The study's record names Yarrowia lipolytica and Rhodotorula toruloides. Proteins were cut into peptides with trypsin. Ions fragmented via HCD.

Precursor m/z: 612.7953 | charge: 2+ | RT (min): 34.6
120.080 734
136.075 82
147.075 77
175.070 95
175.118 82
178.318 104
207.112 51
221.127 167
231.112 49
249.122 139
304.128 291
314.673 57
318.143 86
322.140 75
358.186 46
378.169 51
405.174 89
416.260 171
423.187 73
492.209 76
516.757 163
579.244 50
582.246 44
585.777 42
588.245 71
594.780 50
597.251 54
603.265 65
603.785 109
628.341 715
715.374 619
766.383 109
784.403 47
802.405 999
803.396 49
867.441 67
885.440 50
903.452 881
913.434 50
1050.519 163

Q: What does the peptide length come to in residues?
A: It has 11 residues.

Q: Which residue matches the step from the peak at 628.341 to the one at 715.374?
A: Taking the difference yields 87.033, in agreement with serine (S), residue mass 87.032.

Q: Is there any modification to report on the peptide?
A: No, none.

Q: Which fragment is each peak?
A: y1+ +R 175.12, y3+ +LQ 416.26, y5+ +PD 628.34, y5++ 314.67, y6+ +S 715.37, y6++ 358.19, y7+ +S 802.41, y8+ +T 903.45, y9+ +F 1050.52, b2+ +SS 175.07, b3+ +F 322.14, b4+ +T 423.19, b6+ +SS 597.25, y7-H2O+ 784.40, y8-H2O+ 885.44, y9-H2O++ 516.76, b3-H2O+ 304.13, b4-H2O+ 405.17, b5-H2O+ 492.21, b6-H2O+ 579.24, a2+ 147.08, precursor-H2O++ 603.79, FT-CO internal 221.13, FT-H2O internal 231.11, FT internal 249.12, immonium F 120.08

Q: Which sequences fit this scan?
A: SSFTSSPDLQR
Reliability: 0.99
Other contenders: none

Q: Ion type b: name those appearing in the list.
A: b2, b3, b4 and b6.

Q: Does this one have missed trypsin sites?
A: No.

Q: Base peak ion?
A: That peak, m/z 802.405, is y7+: the last 7 residues (SSPDLQR), charge 1+.

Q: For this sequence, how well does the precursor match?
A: Compared with the calculated m/z (612.7964), the error amounts to -1.8 ppm.